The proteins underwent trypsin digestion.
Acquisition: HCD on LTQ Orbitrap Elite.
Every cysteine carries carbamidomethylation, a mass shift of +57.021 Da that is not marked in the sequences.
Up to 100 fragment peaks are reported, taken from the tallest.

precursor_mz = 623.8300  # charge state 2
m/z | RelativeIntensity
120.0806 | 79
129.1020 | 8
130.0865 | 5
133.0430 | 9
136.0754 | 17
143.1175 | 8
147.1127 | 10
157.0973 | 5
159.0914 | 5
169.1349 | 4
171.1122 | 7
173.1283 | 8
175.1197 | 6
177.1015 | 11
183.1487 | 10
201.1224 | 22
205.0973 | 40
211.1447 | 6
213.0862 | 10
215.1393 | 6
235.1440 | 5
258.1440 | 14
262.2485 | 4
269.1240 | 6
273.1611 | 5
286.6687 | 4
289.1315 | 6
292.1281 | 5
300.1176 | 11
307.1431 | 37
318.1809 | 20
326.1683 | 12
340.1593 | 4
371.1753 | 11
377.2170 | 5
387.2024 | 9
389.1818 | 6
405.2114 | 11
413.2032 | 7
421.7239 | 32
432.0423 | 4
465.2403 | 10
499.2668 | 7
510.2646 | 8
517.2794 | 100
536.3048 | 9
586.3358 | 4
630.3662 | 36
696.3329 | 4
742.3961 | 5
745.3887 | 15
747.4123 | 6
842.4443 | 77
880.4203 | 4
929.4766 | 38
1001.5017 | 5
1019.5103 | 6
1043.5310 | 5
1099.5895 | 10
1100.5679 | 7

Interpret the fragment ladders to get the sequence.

The uncharged mass of the precursor at m/z 623.8300 (2+) is 1245.645 Da.

y ladder as read from the C-terminus, with water plus a proton (19.018) as the base:
y1 147.1127: +128.0949 = K
y2 307.1431: +160.0304 = C(+57.02)
y4 517.2794: +210.1363 = a gap that may be L/I + P (this step gives no order)
y5 630.3662: +113.0868 = L/I
y6 745.3887: +115.0225 = D
y7 842.4443: +97.0556 = P
y8 929.4766: +87.0323 = S
y10 1099.5895: +170.1129 = a gap that may be A + V, or G + L/I (this step gives no order)
Delta (MH+ - last y): 147.06 = F

b series from the N-terminal end, starting value H+ (1.007):
b2 205.0973: +204.0900 = a gap that may be F + G (this step gives no order)
b3 318.1809: +113.0836 = L/I
b4 405.2114: +87.0305 = S

b 205.0973 plus y 1099.5895 differs from the neutral mass plus two protons by 57.03 = G

These steps get as far as FGLSPDL<gap 210.1363>CK, leaving the gaps open. Leu and Ile weigh the same, so both are written L.

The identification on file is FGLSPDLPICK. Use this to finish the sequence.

Gap 210.1363 -> PI (210.137)
Its calculated mass is 1245.643 Da, and the precursor gives 1245.645.

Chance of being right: 99%
Interpreted peaks:
Imm-F	120.0806
y1-H2O	129.1020
y1-NH3	130.0865
Imm-C(cam)	133.0430
int. GL-CO	143.1175
y1	147.1127
int. GL	171.1122
int. LS-CO	173.1283
a2	177.1015
int. LP-CO	183.1487
int. LS	201.1224
b2	205.0973
int. LP	211.1447
int. PD	213.0862
int. GLS	258.1440
y2-H2O	289.1315
int. SPD	300.1176
y2	307.1431
b3	318.1809
int. PDL	326.1683
int. PIC	371.1753
a4	377.2170
b4-H2O	387.2024
b4	405.2114
int. LSPD	413.2032
y7++	421.7239
y8++	465.2403
y4-H2O	499.2668
y4	517.2794
int. PDLPI	536.3048
y5	630.3662
int. PDLPIC	696.3329
y6	745.3887
y7	842.4443
y8	929.4766
y10	1099.5895